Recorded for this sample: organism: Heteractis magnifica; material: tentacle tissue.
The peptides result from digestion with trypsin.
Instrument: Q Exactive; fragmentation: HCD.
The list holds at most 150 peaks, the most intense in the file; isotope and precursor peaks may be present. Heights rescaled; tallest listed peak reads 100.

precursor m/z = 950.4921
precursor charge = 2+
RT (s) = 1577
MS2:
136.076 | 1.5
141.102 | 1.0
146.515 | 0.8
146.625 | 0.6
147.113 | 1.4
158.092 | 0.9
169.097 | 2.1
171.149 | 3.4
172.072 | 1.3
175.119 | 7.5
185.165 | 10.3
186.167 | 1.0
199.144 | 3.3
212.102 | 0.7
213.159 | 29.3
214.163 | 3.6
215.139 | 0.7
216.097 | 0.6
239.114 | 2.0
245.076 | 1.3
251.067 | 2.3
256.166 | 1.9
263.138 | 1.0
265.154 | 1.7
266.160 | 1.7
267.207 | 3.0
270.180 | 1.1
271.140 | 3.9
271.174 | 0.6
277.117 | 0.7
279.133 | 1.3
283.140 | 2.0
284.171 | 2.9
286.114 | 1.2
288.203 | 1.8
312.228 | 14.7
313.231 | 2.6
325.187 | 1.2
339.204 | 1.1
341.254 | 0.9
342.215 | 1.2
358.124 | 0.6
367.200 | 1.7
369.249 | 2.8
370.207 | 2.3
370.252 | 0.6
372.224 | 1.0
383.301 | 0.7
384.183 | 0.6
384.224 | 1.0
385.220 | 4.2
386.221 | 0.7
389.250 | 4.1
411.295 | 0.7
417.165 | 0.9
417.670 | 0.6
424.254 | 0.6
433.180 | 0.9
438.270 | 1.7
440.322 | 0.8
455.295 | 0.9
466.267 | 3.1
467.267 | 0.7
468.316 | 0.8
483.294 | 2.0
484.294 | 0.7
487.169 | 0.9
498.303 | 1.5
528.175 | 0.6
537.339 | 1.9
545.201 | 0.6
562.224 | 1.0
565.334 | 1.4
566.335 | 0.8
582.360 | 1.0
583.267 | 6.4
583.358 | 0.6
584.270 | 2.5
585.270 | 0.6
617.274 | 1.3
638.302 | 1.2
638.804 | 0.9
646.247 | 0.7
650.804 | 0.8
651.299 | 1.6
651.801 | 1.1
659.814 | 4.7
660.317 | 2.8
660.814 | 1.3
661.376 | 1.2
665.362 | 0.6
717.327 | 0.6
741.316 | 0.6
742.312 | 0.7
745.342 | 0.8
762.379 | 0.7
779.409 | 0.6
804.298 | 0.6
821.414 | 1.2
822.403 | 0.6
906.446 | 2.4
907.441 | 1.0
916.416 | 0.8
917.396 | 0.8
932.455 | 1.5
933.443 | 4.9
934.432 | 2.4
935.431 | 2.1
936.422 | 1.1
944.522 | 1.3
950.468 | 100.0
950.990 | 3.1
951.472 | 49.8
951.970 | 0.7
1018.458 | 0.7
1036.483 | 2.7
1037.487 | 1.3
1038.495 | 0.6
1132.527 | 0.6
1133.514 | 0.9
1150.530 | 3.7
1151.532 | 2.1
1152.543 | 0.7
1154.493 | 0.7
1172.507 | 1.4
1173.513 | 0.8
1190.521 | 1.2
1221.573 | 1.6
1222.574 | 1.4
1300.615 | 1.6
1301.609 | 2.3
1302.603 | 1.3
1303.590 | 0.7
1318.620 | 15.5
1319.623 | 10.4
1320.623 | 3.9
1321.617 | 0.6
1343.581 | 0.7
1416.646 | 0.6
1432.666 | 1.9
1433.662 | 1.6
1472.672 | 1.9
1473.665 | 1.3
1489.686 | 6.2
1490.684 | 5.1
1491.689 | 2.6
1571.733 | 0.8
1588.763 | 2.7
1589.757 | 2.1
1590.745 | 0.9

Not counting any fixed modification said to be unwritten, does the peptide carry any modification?
Yes, the peptide bears carbamidomethylation on C12.

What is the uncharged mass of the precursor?
1898.970 Da, the result of (m/z minus 1.00728) times 2.

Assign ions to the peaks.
{"147.113": "y1", "284.171": "y2", "385.220": "y3", "498.303": "y4", "1036.483": "y8", "1150.530": "y9", "1221.573": "y10", "1318.620": "y11", "659.814": "y11 2+", "1432.666": "y12", "1489.686": "y13", "745.342": "y13 2+", "1588.763": "y14", "213.159": "b2", "312.228": "b3", "411.295": "b4", "468.316": "b5", "582.360": "b6", "266.160": "y2-H2O", "1132.527": "y9-H2O", "1133.514": "y9-NH3", "1300.615": "y11-H2O", "650.804": "y11-H2O 2+", "651.299": "y11-NH3 2+", "1472.672": "y13-NH3", "1571.733": "y14-NH3", "565.334": "b6-NH3", "185.165": "a2", "383.301": "a4", "440.322": "a5", "141.102": "internal PA-CO", "169.097": "internal PA", "171.149": "internal VV-CO", "172.072": "internal GN", "199.144": "internal VV", "212.102": "internal NP", "215.139": "internal IT", "216.097": "internal NT", "239.114": "internal TH", "256.166": "internal VVG", "271.140": "internal VGN", "283.140": "internal NPA", "369.249": "internal LVVG", "370.207": "internal VVGN", "136.076": "imm Y", "186.167": "a2 isotope", "214.163": "b2 isotope", "313.231": "b3 isotope", "370.252": "internal LVVG isotope", "386.221": "y3 isotope", "566.335": "b6-NH3 isotope", "583.358": "b6 isotope", "651.801": "y11-NH3 2+ isotope", "660.317": "y11 2+ isotope", "660.814": "y11 2+ 2nd isotope", "1037.487": "y8 isotope", "1038.495": "y8 2nd isotope", "1151.532": "y9 isotope", "1152.543": "y9 2nd isotope", "1222.574": "y10 isotope", "1301.609": "y11-H2O isotope", "1302.603": "y11-H2O 2nd isotope", "1319.623": "y11 isotope", "1320.623": "y11 2nd isotope", "1321.617": "y11 3rd isotope", "1433.662": "y12 isotope", "1473.665": "y13-NH3 isotope", "1490.684": "y13 isotope", "1491.689": "y13 2nd isotope", "1589.757": "y14 isotope"}

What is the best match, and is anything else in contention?
VLVVGNPANTNC(cam)YITHK
Certainty: almost certain
Also possible: -

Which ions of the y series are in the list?
y1, y2, y3, y4, y8, y9, y10, y11, y12, y13 and y14.

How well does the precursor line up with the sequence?
The computed m/z is 950.4909; the error is therefore +1.3 ppm.

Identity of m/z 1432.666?
At m/z 1432.666: y12, corresponding to the last 12 residues (NPANTNCYITHK), charge 1+.